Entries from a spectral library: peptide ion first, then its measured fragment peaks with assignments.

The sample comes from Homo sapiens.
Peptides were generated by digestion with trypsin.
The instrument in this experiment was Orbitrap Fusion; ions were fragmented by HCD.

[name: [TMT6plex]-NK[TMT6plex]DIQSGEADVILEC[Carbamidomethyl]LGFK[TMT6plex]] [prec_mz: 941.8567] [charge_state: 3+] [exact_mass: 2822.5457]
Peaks
173.46 -> 135
230.17 -> 124 <cleaved tag>
376.28 -> 169 <y1>
408.75 -> 109 <b3²⁺>
523.34 -> 91 <y2>
529.32 -> 53 <b5²⁺>
572.84 -> 31 <b6²⁺>
580.37 -> 305 <y3>
601.35 -> 33 <b7²⁺>
651.87 -> 37
665.87 -> 156 <b8²⁺>
693.45 -> 139 <y4>
701.39 -> 86 <b9²⁺>
749.90 -> 30 <b10-H2O²⁺>
750.39 -> 34 <b10-NH3²⁺>
758.41 -> 93
758.90 -> 1000 <b10²⁺>
794.44 -> 64
799.93 -> 28 <b11-NH3²⁺>
807.94 -> 57
808.44 -> 584 <b11²⁺>
816.50 -> 38 <b3>
853.48 -> 231 <y5>
864.48 -> 30
864.98 -> 307 <b12²⁺>
920.52 -> 27
921.52 -> 117 <b13²⁺>
936.52 -> 35
964.51 -> 38 <y6-H2O>
982.52 -> 246 <y6>
986.04 -> 98 <b14²⁺>
1020.55 -> 37
1057.65 -> 28 <b5>
1095.61 -> 280 <y7>
1208.69 -> 131 <y8>
1307.76 -> 52 <y9>
1333.71 -> 50
1516.80 -> 69 <b10>
1615.86 -> 47 <b11>
1728.96 -> 36 <b12>
P(correct): 99%

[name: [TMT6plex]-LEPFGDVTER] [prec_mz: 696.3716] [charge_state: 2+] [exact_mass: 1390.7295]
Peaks
110.07 -> 276
120.08 -> 214 <immonium F>
136.08 -> 225
173.45 -> 249
175.12 -> 488 <y1>
230.17 -> 1000 <cleaved tag>
248.18 -> 346
315.26 -> 177 <a1>
343.25 -> 252 <b1>
376.28 -> 632
444.30 -> 174 <a2>
447.31 -> 132
460.23 -> 107
472.30 -> 779 <b2>
475.34 -> 107
490.32 -> 136
504.28 -> 761 <y4>
504.33 -> 144
573.32 -> 108
644.35 -> 158
657.45 -> 220
663.85 -> 337
687.87 -> 120
724.42 -> 277
729.41 -> 117
730.43 -> 254
732.36 -> 108
772.41 -> 206
794.43 -> 108
794.93 -> 121
837.50 -> 131
888.47 -> 869 <b6>
920.45 -> 981 <y8>
987.54 -> 162 <b7>
1049.49 -> 258 <y9>
1162.58 -> 204
1217.62 -> 137 <b9>
1233.59 -> 163
1234.61 -> 597
1237.62 -> 369
P(correct): 99%

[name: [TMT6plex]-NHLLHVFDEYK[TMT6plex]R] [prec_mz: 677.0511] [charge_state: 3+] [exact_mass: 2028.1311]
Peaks
110.07 -> 325 <immonium H>
149.54 -> 75
149.55 -> 202
173.46 -> 112
175.12 -> 169 <y1>
230.17 -> 396 <cleaved tag>
248.18 -> 97
344.21 -> 178 <b1>
348.22 -> 79 <y3²⁺>
376.28 -> 179
408.76 -> 188
412.74 -> 384 <y4²⁺>
422.75 -> 222 <b5²⁺>
481.27 -> 229 <b2>
594.36 -> 226 <b3>
638.38 -> 83
644.39 -> 255
650.39 -> 85
655.40 -> 105
661.86 -> 153 <y8²⁺>
671.05 -> 72 <p-H2O³⁺>
671.38 -> 305 <p-NH3³⁺>
707.44 -> 387 <b4>
718.40 -> 97 <y9²⁺>
774.94 -> 126 <y10²⁺>
775.44 -> 135 <y10²⁺+i>
843.47 -> 135 <y11²⁺>
844.49 -> 118 <b5>
901.00 -> 110
927.50 -> 94
928.00 -> 224
936.01 -> 392
936.51 -> 1000
1069.55 -> 110 <y6-NH3>
1086.58 -> 199 <y6>
1185.64 -> 124 <y7>
1195.70 -> 130
1196.69 -> 174
1205.66 -> 137 <b8>
1322.70 -> 108 <y8>
P(correct): 99%